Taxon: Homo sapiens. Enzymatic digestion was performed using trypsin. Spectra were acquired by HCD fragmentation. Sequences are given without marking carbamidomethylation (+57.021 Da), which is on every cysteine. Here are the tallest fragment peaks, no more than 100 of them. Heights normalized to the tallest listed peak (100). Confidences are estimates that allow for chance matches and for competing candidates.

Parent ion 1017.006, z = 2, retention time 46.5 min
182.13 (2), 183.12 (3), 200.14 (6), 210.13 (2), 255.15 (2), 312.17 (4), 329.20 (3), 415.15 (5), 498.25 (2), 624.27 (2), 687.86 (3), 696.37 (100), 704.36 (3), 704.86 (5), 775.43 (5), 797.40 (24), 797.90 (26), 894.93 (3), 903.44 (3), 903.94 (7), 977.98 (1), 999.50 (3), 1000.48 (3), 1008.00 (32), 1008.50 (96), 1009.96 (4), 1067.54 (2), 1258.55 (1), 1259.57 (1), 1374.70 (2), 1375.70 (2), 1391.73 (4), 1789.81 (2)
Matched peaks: 329.20 is y3, 775.43 is y6, 1067.54 is y8, 1391.73 is y11, 696.37 is y11 2+, 797.40 is y13 2+, 903.44 is y15 2+, 255.15 is y2-NH3, 312.17 is y3-NH3, 498.25 is y4-NH3, 1374.70 is y11-NH3, 687.86 is y11-NH3 2+, 894.93 is y15-NH3 2+, 210.13 is b2-H2O, 624.27 is b6-H2O, 200.14 is a2, 1008.00 is prec-H2O 2+, 1008.50 is prec-NH3 2+, 415.15 is PDSD internal, 797.90 is y13 2+ 13C, 1375.70 is y11-NH3 13C
Possible sequences: {"QVPDSDPARYEFLWGPR": "90%"}
Modified residues: none; Elemental formula: C93H133N25O27; Theoretical neutral mass: 2031.9803 Da; Cleavages seen: 6 of 16; Protein: Melanoma-associated antigen 1 (MAGEA1, P43355); Location: 253-269